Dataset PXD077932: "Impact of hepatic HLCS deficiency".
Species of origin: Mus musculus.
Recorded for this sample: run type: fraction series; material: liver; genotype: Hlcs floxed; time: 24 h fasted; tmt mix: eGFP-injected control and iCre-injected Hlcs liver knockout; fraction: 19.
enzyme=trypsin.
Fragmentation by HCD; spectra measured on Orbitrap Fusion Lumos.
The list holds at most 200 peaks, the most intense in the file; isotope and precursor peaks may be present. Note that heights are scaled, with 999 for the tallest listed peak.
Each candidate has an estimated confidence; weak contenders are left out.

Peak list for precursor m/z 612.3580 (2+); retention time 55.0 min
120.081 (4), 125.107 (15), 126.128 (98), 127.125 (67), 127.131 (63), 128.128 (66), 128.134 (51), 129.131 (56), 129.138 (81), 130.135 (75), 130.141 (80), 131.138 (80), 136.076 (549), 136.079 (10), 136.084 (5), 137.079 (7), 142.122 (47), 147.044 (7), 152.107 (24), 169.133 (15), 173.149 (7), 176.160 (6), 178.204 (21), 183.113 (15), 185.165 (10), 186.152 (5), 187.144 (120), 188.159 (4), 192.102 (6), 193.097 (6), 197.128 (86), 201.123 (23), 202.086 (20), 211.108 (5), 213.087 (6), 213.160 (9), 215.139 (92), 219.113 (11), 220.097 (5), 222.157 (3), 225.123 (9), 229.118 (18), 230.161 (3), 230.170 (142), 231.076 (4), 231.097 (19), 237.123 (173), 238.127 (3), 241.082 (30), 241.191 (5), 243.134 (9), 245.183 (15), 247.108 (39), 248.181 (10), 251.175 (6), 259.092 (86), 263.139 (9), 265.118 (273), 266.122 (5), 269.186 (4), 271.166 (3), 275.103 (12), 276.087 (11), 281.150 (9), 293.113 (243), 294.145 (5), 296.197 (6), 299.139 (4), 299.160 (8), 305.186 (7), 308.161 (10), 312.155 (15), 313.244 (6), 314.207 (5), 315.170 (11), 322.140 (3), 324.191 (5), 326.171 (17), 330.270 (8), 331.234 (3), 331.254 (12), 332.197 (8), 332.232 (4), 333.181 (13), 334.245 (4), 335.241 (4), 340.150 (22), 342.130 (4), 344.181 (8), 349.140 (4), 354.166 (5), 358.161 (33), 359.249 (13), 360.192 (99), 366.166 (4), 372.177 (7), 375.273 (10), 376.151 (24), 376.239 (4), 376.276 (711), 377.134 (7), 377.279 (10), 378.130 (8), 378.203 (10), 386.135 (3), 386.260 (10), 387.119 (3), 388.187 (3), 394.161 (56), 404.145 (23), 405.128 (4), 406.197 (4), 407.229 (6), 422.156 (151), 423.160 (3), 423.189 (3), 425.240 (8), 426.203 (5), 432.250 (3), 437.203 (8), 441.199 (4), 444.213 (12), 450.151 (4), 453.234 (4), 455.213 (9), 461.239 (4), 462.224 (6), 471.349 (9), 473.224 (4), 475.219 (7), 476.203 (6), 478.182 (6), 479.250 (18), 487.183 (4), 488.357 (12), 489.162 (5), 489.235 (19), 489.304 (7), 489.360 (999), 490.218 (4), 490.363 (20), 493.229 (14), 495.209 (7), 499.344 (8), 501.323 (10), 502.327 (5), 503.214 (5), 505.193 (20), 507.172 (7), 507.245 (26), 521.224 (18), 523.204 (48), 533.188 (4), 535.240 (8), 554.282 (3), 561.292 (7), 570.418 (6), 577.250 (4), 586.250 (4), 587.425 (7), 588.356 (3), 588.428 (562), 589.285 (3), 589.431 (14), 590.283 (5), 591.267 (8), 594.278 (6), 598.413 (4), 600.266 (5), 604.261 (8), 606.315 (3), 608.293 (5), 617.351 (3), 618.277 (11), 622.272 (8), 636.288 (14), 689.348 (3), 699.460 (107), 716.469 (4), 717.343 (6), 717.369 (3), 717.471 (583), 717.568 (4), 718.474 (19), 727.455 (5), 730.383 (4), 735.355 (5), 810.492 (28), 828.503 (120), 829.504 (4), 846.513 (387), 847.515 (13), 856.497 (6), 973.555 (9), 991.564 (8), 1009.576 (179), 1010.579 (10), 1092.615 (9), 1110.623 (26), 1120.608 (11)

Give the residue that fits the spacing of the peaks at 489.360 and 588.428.
The gap is 99.068, which matches valine (V), residue mass 99.068.

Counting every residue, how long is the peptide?
8 residues long.

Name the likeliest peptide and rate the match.
  LTYEEVLK(tmt) | 99%

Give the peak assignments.
376.276 = y1, 489.360 = y2, 588.428 = y3, 717.471 = y4, 846.513 = y5, 1009.576 = y6, 1110.623 = y7, 215.139 = b2, 378.203 = b3, 507.245 = b4, 636.288 = b5, 735.355 = b6, 359.249 = y1-NH3, 471.349 = y2-H2O, 570.418 = y3-H2O, 699.460 = y4-H2O, 828.503 = y5-H2O, 991.564 = y6-H2O, 1092.615 = y7-H2O, 197.128 = b2-H2O, 360.192 = b3-H2O, 489.235 = b4-H2O, 618.277 = b5-H2O, 717.343 = b6-H2O, 187.144 = a2, 479.250 = a4, 608.293 = a5, 185.165 = internal VL-CO, 201.123 = internal EV-CO, 211.108 = internal EV-H2O, 213.160 = internal VL, 229.118 = internal EV, 231.097 = internal EE-CO, 237.123 = internal TY-CO, 241.082 = internal EE-H2O, 247.108 = internal TY-H2O, 259.092 = internal EE, 265.118 = internal TY, 275.103 = internal YE-H2O, 293.113 = internal YE, 340.150 = internal EEV-H2O, 358.161 = internal EEV, 376.151 = internal TYE-H2O, 394.161 = internal TYE, 404.145 = internal YEE-H2O, 422.156 = internal YEE, 521.224 = internal YEEV, 523.204 = internal TYEE, 136.076 = Y immonium, 230.170 = intact tag, 126.128 = reporter, 127.125 = reporter, 127.131 = reporter, 128.128 = reporter, 128.134 = reporter, 129.131 = reporter, 129.138 = reporter, 130.135 = reporter, 130.141 = reporter, 131.138 = reporter, 137.079 = Y immonium isotope, 238.127 = internal TY-CO isotope, 266.122 = internal TY isotope, 377.279 = y1 isotope, 423.160 = internal YEE isotope, 490.363 = y2 isotope, 589.431 = y3 isotope, 718.474 = y4 isotope, 829.504 = y5-H2O isotope, 847.515 = y5 isotope, 1010.579 = y6 isotope

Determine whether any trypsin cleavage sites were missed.
None were missed.

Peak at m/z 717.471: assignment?
The peak at m/z 717.471 is y4: the last 4 residues (EVLK), charge 1+.

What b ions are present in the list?
b2, b3, b4, b5 and b6.

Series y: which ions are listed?
y1, y2, y3, y4, y5, y6 and y7.